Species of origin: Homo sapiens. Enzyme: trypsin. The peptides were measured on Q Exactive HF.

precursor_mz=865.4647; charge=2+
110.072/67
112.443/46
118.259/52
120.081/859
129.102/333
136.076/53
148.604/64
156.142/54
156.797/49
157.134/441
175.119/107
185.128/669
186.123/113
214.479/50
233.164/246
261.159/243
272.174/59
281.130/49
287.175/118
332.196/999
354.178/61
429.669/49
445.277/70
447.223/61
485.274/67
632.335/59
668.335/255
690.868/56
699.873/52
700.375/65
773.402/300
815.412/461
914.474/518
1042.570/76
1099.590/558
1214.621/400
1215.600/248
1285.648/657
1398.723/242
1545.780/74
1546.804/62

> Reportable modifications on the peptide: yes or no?
No, none.

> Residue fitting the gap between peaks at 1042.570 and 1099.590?
The match is glycine (G): gap 57.020, residue mass 57.021.

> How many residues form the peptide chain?
Peptide length = 16 residues.

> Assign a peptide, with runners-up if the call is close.
AIFLADGKVFTTGFSR - near certain, 99%

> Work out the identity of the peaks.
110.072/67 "none"
112.443/46 "none"
118.259/52 "none"
120.081/859 "immonium F"
129.102/333 "none"
136.076/53 "none"
148.604/64 "none"
156.142/54 "none"
156.797/49 "none"
157.134/441 "a2"
175.119/107 "y1"
185.128/669 "b2"
186.123/113 "int GK"
214.479/50 "none"
233.164/246 "int IF-CO"
261.159/243 "int IF"
272.174/59 "none"
281.130/49 "none"
287.175/118 "none"
332.196/999 "b3"
354.178/61 "none"
429.669/49 "none"
445.277/70 "b4"
447.223/61 "int FLAD"
485.274/67 "none"
632.335/59 "none"
668.335/255 "y6"
690.868/56 "y13-H2O++"
699.873/52 "y13++"
700.375/65 "y13++ isotope"
773.402/300 "y14++"
815.412/461 "y7"
914.474/518 "y8"
1042.570/76 "y9"
1099.590/558 "y10"
1214.621/400 "y11"
1215.600/248 "none"
1285.648/657 "y12"
1398.723/242 "y13"
1545.780/74 "y14"
1546.804/62 "none"

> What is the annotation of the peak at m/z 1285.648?
The peak at m/z 1285.648 comes from y12, that is, the last 12 residues (ADGKVFTTGFSR), charge 1+.